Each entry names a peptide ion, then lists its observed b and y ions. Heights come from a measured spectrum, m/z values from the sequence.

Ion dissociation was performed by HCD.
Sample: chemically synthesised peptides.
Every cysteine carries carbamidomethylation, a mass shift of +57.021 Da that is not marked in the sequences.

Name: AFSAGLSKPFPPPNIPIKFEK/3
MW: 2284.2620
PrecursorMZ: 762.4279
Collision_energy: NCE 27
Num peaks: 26
147.113 4 y1
306.145 11 b3
381.231 6 y6 2+
430.237 2 b9 2+
503.771 2 b10 2+
551.319 2 y4
552.298 9 b11 2+
591.848 12 y10 2+
600.824 3 b12 2+
634.320 6 b7
640.374 42 y11 2+
706.372 3 b14 2+
761.456 28 y6
762.414 100 b8
762.914 52 b15 2+
826.482 4 y14 2+
874.540 4 y7
988.583 5 y8
990.569 20 y18 2+
1006.536 26 b10
1085.635 23 y9
1103.588 3 b11
1182.688 17 y10
1279.741 4 y11
1523.862 3 y13
1524.821 4 b15

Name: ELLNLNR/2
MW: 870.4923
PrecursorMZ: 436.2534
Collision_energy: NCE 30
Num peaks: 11
175.119 13 y1
243.134 19 b2
258.648 1 y4 2+
289.162 22 y2
315.190 3 y5 2+
356.218 1 b3
371.732 1 y6 2+
402.246 39 y3
516.289 100 y4
629.373 85 y5
742.457 4 y6

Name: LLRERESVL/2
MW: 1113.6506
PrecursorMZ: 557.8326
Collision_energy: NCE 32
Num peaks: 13
132.102 7 y1
227.175 2 b2
231.170 3 y2
334.714 3 b5 2+
383.277 2 b3
399.235 8 b6 2+
442.751 7 b7 2+
444.749 4 y7 2+
492.285 12 b8 2+
501.291 100 y8 2+
512.319 3 b4
603.346 5 y5
732.389 5 y6

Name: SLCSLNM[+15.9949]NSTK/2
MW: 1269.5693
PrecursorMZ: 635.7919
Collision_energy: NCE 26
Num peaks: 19
147.113 5 y1
201.123 25 b2
248.160 5 y2
335.193 4 y3
361.154 19 b3
448.186 4 b4
449.235 7 y4
535.734 100 y9 2+
561.270 2 b5
592.276 4 y10 2+
596.271 10 y5
675.313 1 b6
710.314 41 y6
822.348 2 b7
823.398 23 y7
910.430 65 y8
936.391 1 b8
1023.423 1 b9
1070.460 54 y9

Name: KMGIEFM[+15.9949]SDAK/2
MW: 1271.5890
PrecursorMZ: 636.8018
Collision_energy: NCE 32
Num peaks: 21
147.113 41 y1
218.150 100 y2
260.143 24 b2
317.164 8 b3
333.177 11 y3
420.209 24 y4
427.201 2 b7 2+
430.248 16 b4
528.230 2 b9 2+
559.291 12 b5
567.244 18 y5
706.359 10 b6
714.313 27 y6
843.355 41 y7
853.395 4 b7
940.427 2 b8
956.439 11 y8
1013.461 92 y9
1055.454 30 b9
1126.491 15 b10
1144.501 62 y10

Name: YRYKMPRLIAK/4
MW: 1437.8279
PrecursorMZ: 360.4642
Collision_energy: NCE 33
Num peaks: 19
147.113 75 y1
218.150 39 y2
233.162 5 y6 3+
306.169 6 b4 2+
320.172 90 b2
331.234 6 y3
332.513 15 b7 3+
349.240 92 y6 2+
371.689 40 b5 2+
414.760 16 y7 2+
425.929 6 y10 3+
483.235 21 b3
498.266 48 b7 2+
554.808 15 b8 2+
600.419 8 y5
611.330 100 b4
697.472 34 y6
742.370 7 b5
828.512 7 y7

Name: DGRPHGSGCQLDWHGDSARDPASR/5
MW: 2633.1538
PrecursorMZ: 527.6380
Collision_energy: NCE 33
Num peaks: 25
175.119 18 y1
282.138 16 b5 2+
310.649 13 b6 2+
329.157 10 b3
354.165 11 b7 2+
382.675 9 b8 2+
390.187 46 y11 3+
430.241 72 y4
452.213 56 y12 3+
462.691 10 b9 2+
487.736 5 y9 2+
490.555 6 y13 3+
516.247 100 y10 2+
526.720 28 b10 2+
545.268 6 y5
563.268 18 b5
583.262 12 b11 2+
584.776 44 y11 2+
620.290 9 b6
640.775 56 b12 2+
643.287 12 y17 3+
677.816 23 y12 2+
691.305 7 y19 3+
735.329 22 y13 2+
791.871 8 y14 2+

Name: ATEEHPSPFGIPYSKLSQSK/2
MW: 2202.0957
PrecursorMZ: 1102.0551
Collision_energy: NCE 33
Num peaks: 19
234.145 16 y2
362.203 7 y3
449.235 34 y4
562.320 22 y5
568.236 91 b5
665.289 5 b6
690.414 12 y6
752.321 25 b7
777.446 14 y7
818.441 11 y15 2+
886.970 6 y16 2+
951.491 5 y17 2+
1037.563 100 y9
1053.464 18 b10
1166.548 52 b11
1207.668 7 y11
1451.789 17 y13
1538.821 7 y14
1635.874 27 y15

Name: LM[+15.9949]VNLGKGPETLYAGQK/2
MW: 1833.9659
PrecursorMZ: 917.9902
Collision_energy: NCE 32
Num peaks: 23
147.113 18 y1
261.127 80 b2
275.171 7 y2
332.193 45 y3
360.195 21 b3
403.230 56 y4
474.238 32 b4
528.281 5 b10 2+
566.293 41 y5
587.322 36 b5
624.833 9 y12 2+
679.377 9 y6
738.396 10 y14 2+
772.439 7 b7
780.425 21 y7
829.460 20 b8
861.448 9 y16 2+
909.468 27 y8
1006.520 36 y9
1063.542 100 y10
1191.637 17 y11
1248.658 73 y12
1361.742 11 y13

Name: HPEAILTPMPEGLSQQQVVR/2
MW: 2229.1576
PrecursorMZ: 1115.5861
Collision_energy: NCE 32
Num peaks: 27
175.119 8 y1
235.119 64 b2
274.187 3 y2
364.162 7 b3
373.256 2 y3
435.199 15 b4
501.314 2 y4
548.283 19 b5
620.836 4 y11 2+
661.367 17 b6
734.882 2 y13 2+
762.414 17 b7
785.406 2 y14 2+
844.464 3 y7
957.548 1 y8
990.508 3 b9
1014.569 12 y9
1047.057 4 y19 2+
1143.612 1 y10
1240.664 25 y11
1371.705 4 y12
1468.758 100 y13
1569.805 36 y14
1682.889 28 y15
1795.974 7 y16
1867.011 17 y17
1996.053 9 y18

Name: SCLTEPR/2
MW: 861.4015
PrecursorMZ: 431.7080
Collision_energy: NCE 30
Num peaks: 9
175.119 10 y1
248.070 40 b2
272.172 37 y2
361.154 3 b3
401.214 9 y3
462.202 1 b4
502.262 68 y4
615.346 100 y5
775.377 2 y6

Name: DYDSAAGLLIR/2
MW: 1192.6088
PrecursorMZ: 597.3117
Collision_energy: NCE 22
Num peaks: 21
175.119 11 y1
279.098 49 b2
288.203 18 y2
394.124 35 b3
400.753 1 y8 2+
401.287 27 y3
458.267 4 y9 2+
481.157 20 b4
514.371 11 y4
539.798 2 y10 2+
552.194 24 b5
571.393 92 y5
623.231 27 b6
642.430 100 y6
680.252 7 b7
713.467 41 y7
793.336 10 b8
800.499 48 y8
906.420 7 b9
915.526 76 y9
1019.504 2 b10

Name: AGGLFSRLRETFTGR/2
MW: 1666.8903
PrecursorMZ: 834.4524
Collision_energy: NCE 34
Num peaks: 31
129.066 7 b2
175.119 78 y1
186.087 29 b3
232.140 15 y2
299.171 32 b4
333.188 14 y3
446.240 9 b5
479.783 11 b9 2+
480.257 19 y4
490.270 5 y8 2+
533.272 3 b6
544.304 13 b10 2+
568.320 10 y9 2+
581.304 58 y5
594.828 12 b11 2+
611.836 8 y10 2+
668.362 4 b12 2+
689.373 24 b7
710.347 34 y6
718.886 7 b13 2+
741.912 7 y12 2+
747.397 100 b14 2+
770.423 20 y13 2+
798.934 5 y14 2+
802.457 14 b8
866.448 5 y7
958.558 18 b9
979.532 10 y8
1087.601 6 b10
1188.648 21 b11
1493.786 15 b14